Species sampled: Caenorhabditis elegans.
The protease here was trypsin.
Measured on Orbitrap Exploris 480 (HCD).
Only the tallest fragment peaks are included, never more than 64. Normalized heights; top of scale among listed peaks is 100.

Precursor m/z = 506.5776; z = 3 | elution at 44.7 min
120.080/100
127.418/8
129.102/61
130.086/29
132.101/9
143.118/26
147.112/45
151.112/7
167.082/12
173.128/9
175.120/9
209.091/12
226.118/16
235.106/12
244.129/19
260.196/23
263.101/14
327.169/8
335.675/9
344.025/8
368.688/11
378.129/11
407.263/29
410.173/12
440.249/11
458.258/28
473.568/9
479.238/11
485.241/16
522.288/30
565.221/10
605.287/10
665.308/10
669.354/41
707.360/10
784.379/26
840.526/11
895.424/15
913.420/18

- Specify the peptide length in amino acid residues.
  12 amino acid residues.

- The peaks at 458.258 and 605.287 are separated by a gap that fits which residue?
  A difference of 147.029 is observed; it matches methionine (M) with oxidation, residue mass 147.035.

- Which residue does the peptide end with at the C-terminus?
  Lysine (K)

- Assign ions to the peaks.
  y1 +K: 147.112
y2 +L: 260.196
y3 +F: 407.263
y4 +D: 522.288
y5 +F: 669.354
y6 +D: 784.379
y7 +E: 913.420
b2 +DK: 244.129
b4 +IT: 458.258
b5 +M(ox): 605.287
y1-H2O: 129.102
y1-NH3: 130.086
y7-H2O: 895.424
b2-H2O: 226.118
b4-H2O: 440.249
precursor-CH4SO+++: 485.241
DF-CO internal: 235.106
DF internal: 263.101
TM(ox)E internal: 378.129
imm F: 120.080

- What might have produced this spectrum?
  DKITM(ox)EDFDFLK, almost certain, 99%

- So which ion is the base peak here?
  The peak at m/z 120.080 is the ion imm F, which here means the immonium ion of phenylalanine.

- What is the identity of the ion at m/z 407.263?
  m/z 407.263 corresponds to y3, i.e. the last 3 residues (FLK), charge 1+.

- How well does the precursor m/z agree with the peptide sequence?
  Calculation gives m/z 506.5779, hence an error of -0.6 ppm.

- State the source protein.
  Serine/threonine-protein kinase akt-1 (akt-1, Q17941), residues 186 to 197.